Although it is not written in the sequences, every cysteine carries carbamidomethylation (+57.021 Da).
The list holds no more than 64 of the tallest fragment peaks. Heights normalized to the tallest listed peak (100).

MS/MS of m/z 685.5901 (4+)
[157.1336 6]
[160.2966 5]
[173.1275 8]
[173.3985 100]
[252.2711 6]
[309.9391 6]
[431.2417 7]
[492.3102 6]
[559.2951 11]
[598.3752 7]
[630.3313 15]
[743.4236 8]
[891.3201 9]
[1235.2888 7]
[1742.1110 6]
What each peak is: 431.24 [y4], 559.30 [y5], 630.33 [y6], 743.42 [y7], 173.13 [a2]
Candidates:
1. VTEDIVYLTADEEEEFIIAQANAR - 60%
2. anything else - 40%
Observed mass: 2738.331 Da

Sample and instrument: This one is from Ferrimicrobium acidiphilum DSM 19497. Sample details: run type: fraction series; strain: DSM 19497; material: cells; fraction: basic reverse phase fraction 06. Digestion: trypsin. Data were collected with HCD fragmentation on Orbitrap Fusion.